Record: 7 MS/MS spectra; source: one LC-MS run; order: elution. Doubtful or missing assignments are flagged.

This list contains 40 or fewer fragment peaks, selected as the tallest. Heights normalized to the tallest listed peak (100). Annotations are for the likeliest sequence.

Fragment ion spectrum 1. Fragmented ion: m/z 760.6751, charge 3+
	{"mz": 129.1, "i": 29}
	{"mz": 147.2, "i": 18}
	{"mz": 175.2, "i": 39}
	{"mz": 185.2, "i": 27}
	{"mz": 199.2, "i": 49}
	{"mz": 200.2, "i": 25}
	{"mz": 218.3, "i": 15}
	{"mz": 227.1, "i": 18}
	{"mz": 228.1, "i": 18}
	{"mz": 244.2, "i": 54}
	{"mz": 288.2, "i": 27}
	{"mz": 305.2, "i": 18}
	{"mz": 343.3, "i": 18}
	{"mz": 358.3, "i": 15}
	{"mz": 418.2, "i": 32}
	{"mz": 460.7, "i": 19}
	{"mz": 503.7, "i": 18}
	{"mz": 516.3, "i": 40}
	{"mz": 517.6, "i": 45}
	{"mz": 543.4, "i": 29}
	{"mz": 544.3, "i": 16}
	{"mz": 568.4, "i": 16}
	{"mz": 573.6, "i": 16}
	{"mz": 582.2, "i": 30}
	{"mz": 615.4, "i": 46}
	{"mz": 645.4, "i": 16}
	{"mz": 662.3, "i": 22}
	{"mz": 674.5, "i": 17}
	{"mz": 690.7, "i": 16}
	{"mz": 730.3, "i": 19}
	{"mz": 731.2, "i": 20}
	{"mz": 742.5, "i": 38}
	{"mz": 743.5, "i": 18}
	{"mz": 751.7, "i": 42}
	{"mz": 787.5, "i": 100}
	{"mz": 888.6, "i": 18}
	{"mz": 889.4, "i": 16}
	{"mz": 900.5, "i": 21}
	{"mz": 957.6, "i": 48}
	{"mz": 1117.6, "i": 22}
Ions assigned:
  175.2 y1
  288.2 y2
  460.7 b7^2+
  516.3 y4
  517.6 b13^3+ or b8^2+
  582.2 b9^2+
  615.4 y5
  662.3 b10^2+
  690.7 b11^2+
  730.3 y6
  787.5 y7
  900.5 y8
  957.6 y9
  1117.6 y10
Peptide call: MH[Carbamidomethyl]VHDENNEC[Carbamidomethyl]GIGDVVEIR
How sure: 40%
Next best: MHVH[Carbamidomethyl]DENNEC[Carbamidomethyl]GIGDVVEIR (25%)

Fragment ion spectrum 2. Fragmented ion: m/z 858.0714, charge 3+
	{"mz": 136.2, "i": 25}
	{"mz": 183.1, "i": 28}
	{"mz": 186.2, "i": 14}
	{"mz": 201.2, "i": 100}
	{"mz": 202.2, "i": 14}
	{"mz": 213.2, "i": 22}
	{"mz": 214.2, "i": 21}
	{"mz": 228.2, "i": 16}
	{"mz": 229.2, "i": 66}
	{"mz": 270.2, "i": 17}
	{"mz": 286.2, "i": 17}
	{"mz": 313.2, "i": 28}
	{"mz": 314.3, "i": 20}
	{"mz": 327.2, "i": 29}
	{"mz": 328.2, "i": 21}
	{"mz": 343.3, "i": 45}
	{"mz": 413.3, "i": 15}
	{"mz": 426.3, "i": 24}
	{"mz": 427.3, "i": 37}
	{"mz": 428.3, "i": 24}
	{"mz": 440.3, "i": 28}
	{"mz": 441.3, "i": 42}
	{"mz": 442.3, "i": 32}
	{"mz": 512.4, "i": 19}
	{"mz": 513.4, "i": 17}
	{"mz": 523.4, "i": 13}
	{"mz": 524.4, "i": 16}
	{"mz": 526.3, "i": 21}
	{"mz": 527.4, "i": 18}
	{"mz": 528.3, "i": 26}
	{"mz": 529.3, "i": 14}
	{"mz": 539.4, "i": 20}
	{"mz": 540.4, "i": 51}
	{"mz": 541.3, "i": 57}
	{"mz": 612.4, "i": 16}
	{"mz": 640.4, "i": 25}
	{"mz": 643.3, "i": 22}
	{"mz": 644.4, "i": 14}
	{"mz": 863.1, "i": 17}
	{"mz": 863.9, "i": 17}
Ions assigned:
  136.2 Y immonium
  201.2 a2
  228.2 y2-H2O
  229.2 b2
  343.3 y3
  528.3 y5
  643.3 y6
  863.1 y15^2+
Peptide call: EVIDGYGNPATFYQMQDN[Deamidated]GKPVK
How sure: 55%

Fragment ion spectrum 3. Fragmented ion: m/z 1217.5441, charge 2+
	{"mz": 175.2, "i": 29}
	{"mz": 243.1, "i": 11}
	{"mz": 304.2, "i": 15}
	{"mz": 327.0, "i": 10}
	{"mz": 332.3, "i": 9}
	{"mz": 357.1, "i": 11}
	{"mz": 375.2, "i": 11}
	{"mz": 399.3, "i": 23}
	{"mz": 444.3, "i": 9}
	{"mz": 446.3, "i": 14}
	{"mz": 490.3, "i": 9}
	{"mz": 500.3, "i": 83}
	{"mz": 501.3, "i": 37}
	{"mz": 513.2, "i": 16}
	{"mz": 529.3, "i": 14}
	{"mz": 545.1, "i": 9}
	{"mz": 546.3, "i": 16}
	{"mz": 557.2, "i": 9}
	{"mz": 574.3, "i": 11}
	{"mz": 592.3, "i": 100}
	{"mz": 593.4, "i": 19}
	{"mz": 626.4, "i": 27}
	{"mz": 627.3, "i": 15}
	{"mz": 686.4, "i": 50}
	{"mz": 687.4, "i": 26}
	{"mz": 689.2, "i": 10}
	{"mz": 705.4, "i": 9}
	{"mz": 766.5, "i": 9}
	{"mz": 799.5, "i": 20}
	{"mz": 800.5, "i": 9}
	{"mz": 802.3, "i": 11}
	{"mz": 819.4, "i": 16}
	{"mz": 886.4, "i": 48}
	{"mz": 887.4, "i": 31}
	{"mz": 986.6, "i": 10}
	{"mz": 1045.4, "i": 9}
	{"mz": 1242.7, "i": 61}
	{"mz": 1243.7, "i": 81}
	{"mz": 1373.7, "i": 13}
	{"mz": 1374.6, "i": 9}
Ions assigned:
  175.2 y1
  304.2 y2
  500.3 y4
  501.3 y4 13C
  529.3 b5-NH3
  546.3 b5
  686.4 y6
  689.2 b6-NH3
  799.5 y7
  800.5 y7 13C
  802.3 b7-NH3
  819.4 b7
  886.4 y8
  887.4 y8 13C
  986.6 y17-H2O^2+
  1242.7 y11
  1373.7 y12
  1374.6 y12 13C
Peptide call: SN[Deamidated]QNTC[Carbamidomethyl]INQMPC[Carbamidomethyl]VSLGEPVER
How sure: 50%
Next best: SNQN[Deamidated]TC[Carbamidomethyl]INQMPC[Carbamidomethyl]VSLGEPVER (20%); SNQ[Deamidated]NTC[Carbamidomethyl]INQMPC[Carbamidomethyl]VSLGEPVER (15%)

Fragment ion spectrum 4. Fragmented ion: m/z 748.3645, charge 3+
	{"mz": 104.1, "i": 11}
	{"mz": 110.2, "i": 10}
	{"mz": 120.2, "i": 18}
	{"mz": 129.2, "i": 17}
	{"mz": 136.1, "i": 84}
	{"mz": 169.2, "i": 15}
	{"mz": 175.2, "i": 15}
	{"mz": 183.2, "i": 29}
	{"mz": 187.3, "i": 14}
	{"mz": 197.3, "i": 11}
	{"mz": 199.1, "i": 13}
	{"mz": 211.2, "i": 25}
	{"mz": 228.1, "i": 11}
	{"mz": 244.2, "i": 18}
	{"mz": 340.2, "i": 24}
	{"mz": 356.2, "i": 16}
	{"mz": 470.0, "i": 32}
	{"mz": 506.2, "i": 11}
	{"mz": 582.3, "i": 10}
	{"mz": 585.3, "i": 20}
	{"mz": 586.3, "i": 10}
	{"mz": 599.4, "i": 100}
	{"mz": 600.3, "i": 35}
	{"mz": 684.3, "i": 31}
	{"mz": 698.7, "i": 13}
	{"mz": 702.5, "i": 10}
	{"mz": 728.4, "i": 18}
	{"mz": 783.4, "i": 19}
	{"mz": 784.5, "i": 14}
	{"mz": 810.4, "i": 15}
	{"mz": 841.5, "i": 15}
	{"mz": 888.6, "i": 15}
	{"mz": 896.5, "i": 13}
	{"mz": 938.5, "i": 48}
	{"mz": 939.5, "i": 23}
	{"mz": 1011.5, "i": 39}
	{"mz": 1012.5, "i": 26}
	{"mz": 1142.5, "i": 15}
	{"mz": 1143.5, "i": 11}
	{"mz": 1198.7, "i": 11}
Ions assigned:
  104.1 M immonium
  110.2 H immonium
  129.2 y1-H2O
  136.1 Y immonium
  211.2 b2-NH3
  228.1 b2
  244.2 y2
  340.2 y3-H2O
  470.0 y9^2+
  506.2 b9^2+
  582.3 y6-NH3
  585.3 b5
  586.3 b5 13C
  599.4 y6
  600.3 y6 13C
  684.3 b6
  728.4 y7
  783.4 b7
  841.5 y8
  896.5 b8
  938.5 y9
  939.5 y9 13C
  1011.5 b9
  1012.5 b9 13C
  1142.5 b10
  1143.5 b10 13C
Peptide call: [Acetyl]-GQYGHVVIDMYPLEPGSNPK
How sure: 60%

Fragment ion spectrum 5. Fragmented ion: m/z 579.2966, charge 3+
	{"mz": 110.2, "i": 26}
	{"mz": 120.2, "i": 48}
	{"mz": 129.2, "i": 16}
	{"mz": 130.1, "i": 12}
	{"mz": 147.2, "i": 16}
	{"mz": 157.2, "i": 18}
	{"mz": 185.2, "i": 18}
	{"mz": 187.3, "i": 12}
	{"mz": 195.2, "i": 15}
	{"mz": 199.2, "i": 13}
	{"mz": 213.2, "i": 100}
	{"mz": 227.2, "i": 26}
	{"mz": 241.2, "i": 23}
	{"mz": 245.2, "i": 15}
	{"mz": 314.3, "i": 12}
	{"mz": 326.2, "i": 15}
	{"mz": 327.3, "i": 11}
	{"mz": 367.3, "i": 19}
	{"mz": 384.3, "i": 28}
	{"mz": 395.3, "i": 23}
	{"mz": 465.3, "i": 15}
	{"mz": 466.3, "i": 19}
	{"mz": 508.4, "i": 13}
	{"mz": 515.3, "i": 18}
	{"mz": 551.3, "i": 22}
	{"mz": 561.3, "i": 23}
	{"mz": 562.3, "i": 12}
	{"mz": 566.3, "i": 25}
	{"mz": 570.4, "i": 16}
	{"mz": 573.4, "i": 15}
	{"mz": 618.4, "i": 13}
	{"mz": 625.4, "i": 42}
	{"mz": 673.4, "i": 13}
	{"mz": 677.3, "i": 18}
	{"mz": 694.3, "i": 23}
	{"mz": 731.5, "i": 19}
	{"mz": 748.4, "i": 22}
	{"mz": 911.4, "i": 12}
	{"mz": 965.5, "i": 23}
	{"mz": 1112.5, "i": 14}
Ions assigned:
  110.2 H immonium
  120.2 F immonium
  129.2 y1-H2O
  147.2 y1
  213.2 a2
  241.2 b2
  395.3 y7-H2O^2+
  465.3 y4
  566.3 y5
  573.4 p-H2O^3+
  625.4 y11^2+
  677.3 y6-NH3
  694.3 y6
  748.4 y13^2+
  965.5 y9
  1112.5 y10
Peptide call: [Delta:H(2)C(2)]-DVFVHFSAIQTNGFK
How sure: 80%

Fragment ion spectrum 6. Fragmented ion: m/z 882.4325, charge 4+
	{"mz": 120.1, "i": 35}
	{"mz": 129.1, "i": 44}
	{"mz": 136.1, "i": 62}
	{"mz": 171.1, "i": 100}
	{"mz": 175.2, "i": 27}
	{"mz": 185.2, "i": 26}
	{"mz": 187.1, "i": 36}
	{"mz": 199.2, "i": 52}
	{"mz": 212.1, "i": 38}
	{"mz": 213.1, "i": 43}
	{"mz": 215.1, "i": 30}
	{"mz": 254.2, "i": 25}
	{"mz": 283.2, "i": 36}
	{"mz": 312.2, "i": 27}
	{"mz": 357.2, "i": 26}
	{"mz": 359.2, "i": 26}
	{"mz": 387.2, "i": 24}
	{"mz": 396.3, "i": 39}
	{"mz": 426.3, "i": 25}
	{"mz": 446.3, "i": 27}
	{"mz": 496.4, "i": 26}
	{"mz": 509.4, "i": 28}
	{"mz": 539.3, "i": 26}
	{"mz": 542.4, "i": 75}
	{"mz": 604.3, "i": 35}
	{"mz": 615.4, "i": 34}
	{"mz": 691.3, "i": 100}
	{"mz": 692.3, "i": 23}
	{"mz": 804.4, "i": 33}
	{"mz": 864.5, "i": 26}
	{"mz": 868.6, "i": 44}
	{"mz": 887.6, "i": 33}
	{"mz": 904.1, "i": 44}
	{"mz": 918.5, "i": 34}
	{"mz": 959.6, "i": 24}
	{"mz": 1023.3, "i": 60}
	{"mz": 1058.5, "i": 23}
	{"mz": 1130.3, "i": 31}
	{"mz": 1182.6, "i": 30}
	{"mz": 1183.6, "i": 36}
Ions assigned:
  120.1 F immonium
  136.1 Y immonium
  175.2 y1
  212.1 b2
  283.2 b3
  359.2 y3
  396.3 b4
  446.3 y4
  509.4 b5 or y10^2+
  604.3 y6
  615.4 y12^2+
  691.3 y7
  692.3 y7 13C
  804.4 y8
  918.5 y9
Peptide call: NPALITM[Oxidation]FDR[Deamidated]PTFSAGAVYIDPDVNISGTSPSR
How sure: 25%
Next best: NPALITM[Oxidation]FDRPTFSAGAVYIDPDVN[Deamidated]ISGTSPSR (10%); NPALITM[Oxidation]FDRPTFSAGAVYIDPDVNISGTSPSR as its M+1 isotope (5%)

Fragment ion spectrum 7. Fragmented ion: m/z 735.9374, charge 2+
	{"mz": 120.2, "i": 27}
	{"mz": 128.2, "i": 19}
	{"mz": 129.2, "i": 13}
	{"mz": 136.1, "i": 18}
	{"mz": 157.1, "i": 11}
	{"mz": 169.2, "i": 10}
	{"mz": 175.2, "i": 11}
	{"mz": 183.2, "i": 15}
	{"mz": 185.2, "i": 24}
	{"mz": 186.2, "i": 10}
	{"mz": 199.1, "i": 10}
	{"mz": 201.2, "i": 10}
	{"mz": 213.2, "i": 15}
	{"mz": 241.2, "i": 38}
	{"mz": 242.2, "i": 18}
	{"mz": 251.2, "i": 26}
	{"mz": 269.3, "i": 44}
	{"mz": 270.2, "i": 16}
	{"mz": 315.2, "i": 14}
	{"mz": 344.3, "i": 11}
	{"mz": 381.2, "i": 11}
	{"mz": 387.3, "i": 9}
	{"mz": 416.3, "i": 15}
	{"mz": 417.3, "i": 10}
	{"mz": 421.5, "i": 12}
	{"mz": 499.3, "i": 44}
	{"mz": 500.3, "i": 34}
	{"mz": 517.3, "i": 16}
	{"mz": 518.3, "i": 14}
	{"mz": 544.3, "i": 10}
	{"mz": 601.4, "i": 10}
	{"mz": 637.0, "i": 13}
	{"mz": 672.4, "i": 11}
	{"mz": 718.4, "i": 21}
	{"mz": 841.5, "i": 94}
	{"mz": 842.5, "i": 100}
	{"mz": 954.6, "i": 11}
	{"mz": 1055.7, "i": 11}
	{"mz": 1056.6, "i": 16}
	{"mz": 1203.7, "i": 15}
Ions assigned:
  120.2 F immonium
  128.2 a1
  157.1 y1-H2O
  175.2 y1
  241.2 a2
  251.2 b2-H2O
  269.3 b2
  315.2 y3-H2O
  416.3 b3
  421.5 y8^2+
  499.3 b4-H2O
  517.3 b4
  841.5 y8
  954.6 y9
  1055.7 y10
Peptide call: [Acetyl]-LLFTIPALLNTGR
How sure: 35%

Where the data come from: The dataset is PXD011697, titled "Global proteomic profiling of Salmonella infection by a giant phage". The sample was sourced from Salmonella phage SPN3US. Sample conditions: material: cells; medium: M9CA medium with glucose. The digest was prepared with trypsin. Measurements were performed with Orbitrap Fusion Lumos as the instrument. Expect fragment mass errors of up to 0.5 m/z.